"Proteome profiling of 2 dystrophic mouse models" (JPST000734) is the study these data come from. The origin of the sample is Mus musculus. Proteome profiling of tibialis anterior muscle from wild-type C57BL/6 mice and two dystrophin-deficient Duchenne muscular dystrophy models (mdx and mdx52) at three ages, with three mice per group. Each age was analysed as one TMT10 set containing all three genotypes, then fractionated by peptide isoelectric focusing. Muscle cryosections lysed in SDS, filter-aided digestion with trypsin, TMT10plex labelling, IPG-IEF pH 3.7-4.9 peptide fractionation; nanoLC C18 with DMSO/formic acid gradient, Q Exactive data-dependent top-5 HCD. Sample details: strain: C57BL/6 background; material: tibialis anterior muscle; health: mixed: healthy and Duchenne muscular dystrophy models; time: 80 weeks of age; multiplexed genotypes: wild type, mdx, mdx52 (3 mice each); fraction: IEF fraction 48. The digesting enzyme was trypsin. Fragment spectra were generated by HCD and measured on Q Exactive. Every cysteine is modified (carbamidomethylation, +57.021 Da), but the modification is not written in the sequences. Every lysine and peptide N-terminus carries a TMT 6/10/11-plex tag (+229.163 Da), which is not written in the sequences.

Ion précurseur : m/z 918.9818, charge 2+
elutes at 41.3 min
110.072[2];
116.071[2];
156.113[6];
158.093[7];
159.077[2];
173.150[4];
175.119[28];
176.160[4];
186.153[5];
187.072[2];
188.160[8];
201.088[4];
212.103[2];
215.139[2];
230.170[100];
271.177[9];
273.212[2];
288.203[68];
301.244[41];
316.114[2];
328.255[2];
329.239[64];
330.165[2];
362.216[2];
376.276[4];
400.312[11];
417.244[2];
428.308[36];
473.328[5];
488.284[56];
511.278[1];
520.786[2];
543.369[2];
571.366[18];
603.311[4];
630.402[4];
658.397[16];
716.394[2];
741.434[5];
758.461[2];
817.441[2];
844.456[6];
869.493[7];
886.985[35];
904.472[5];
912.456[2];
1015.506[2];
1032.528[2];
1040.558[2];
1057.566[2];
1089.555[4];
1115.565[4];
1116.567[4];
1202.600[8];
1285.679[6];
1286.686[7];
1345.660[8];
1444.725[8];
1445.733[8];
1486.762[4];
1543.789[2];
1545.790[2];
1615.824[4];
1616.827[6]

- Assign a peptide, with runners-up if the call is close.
  VVETM[Oxidation]QSTLDAEIR
ID confidence: secure, 99%
Lower-ranked matches: n/a

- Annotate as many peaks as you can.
  158.093	y1-NH3
159.077	internal-DA-CO
175.119	y1
187.072	internal-DA
201.088	internal-AE
215.139	internal-TL
230.170	intact tag
271.177	y2-NH3
288.203	y2
301.244	a1
316.114	internal-DAE
329.239	b1
330.165	internal-VET
400.312	a2
417.244	y3
428.308	b2
488.284	y4
603.311	y5
630.402	a4
658.397	b4
716.394	y6
741.434	b5-CH4SO
817.441	y7
869.493	b6-CH4SO
886.985	precursor-CH4SO²⁺
904.472	y8
1015.506	y9-NH3
1032.528	y9
1115.565	y10-CH4SO
1116.567	y10-CH4SO+i
1285.679	b10-CH4SO
1286.686	b10-CH4SO+i
1345.660	y12-CH4SO
1444.725	y13-CH4SO
1445.733	y13-CH4SO+i

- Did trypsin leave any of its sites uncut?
  No missed cleavages.